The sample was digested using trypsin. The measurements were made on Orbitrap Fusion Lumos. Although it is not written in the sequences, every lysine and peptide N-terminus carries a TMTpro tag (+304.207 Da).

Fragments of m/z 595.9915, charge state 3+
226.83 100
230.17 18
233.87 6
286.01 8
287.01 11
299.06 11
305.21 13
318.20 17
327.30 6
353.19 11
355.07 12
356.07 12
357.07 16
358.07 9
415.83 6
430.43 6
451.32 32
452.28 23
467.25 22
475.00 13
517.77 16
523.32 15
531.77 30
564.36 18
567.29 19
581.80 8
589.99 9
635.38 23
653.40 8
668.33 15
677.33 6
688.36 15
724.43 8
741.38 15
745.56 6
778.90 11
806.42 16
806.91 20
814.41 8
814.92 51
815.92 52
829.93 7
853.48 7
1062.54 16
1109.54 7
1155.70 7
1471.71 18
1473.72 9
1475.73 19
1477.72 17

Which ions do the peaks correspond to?
  451.32 y1 +K
  653.40 y2 +W[+15.9949]
  724.43 y3 +A
  853.48 y4 +E
  353.19 b3^2 +RDE
  467.25 b5^2 +VE
  1062.54 b6 +E
  531.77 b6^2
  567.29 b7^2 +A
  668.33 b8^2 +W[+15.9949]
  635.38 y2-H2O
  688.36 b3-NH3
  589.99 precursor-H2O^3
  305.21 cleaved tag

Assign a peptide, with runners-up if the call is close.
1. RDEVEEAW[+15.9949]K (fairly confident)

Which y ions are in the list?
y1, y2, y3 and y4.